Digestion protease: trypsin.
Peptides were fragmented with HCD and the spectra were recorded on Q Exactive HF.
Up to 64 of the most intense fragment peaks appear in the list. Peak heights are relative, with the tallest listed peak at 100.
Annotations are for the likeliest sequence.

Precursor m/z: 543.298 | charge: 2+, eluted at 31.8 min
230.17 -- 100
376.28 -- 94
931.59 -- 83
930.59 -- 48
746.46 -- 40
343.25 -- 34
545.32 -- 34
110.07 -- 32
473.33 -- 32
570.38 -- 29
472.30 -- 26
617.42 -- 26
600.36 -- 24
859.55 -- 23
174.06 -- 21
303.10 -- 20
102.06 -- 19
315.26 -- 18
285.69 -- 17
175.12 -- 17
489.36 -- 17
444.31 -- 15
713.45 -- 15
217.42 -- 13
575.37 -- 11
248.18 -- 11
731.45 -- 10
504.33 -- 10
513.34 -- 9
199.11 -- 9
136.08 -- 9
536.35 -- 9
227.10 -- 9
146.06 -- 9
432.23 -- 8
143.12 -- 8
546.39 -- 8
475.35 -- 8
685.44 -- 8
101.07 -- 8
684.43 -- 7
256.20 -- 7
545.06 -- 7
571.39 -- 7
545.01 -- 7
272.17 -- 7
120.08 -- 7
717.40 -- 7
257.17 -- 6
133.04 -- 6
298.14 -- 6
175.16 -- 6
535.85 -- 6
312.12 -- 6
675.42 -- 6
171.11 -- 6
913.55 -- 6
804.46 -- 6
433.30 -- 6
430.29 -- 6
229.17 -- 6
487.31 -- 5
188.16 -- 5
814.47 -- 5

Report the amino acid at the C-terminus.
K = lysine.

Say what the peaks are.
y1 +K(+229.16) = 376.28, y2 +P = 473.33, y3 +P = 570.38, y4 +N = 684.43, b1 +(+42.01)-M = 174.06, b2 +E = 303.10, a1 = 146.06, imm(E) = 102.06, tag ion = 230.17

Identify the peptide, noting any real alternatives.
(+42.01)-MEVNPPK(+229.16) (prob. 99%)